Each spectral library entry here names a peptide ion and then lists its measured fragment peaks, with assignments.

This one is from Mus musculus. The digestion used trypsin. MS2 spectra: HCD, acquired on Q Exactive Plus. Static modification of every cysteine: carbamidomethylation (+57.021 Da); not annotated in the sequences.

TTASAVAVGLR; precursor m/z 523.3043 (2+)
932.452 ... 4
843.503 ... 17 = y9
803.435 ... 5
778.376 ... 11
772.466 ... 13 = y8
746.391 ... 5
690.351 ... 8
685.435 ... 6 = y7
634.339 ... 4
622.286 ... 9
614.397 ... 9 = y6
553.291 ... 5
515.328 ... 14 = y5
505.094 ... 20
477.231 ... 4
445.072 ... 7
438.218 ... 20
428.720 ... 5
422.742 ... 4
366.177 ... 5
345.225 ... 6 = y3
322.186 ... 9
307.142 ... 8
258.144 ... 5 = int(SAV)
256.128 ... 5 = b3-H2O
244.092 ... 9
242.149 ... 12 = int(AVA)
223.107 ... 9
217.134 ... 4
212.102 ... 5
204.134 ... 5
203.103 ... 7 = b2
201.123 ... 7
199.180 ... 7
197.128 ... 5
185.092 ... 17 = b2-H2O
183.149 ... 6
183.113 ... 7
175.119 ... 16 = y1
175.107 ... 7 = a2
173.128 ... 10
171.112 ... 8
157.097 ... 6
156.076 ... 8
155.081 ... 9
147.113 ... 17
143.118 ... 13
141.102 ... 4
136.076 ... 26
133.043 ... 5
131.118 ... 6
130.086 ... 18
129.102 ... 22
127.087 ... 4
120.081 ... 30
110.071 ... 19
102.055 ... 10
101.071 ... 19
88.040 ... 5
87.056 ... 7
86.097 ... 100 = imm. L/I
84.081 ... 18
84.045 ... 16
74.061 ... 9 = a1
Confidence: very strong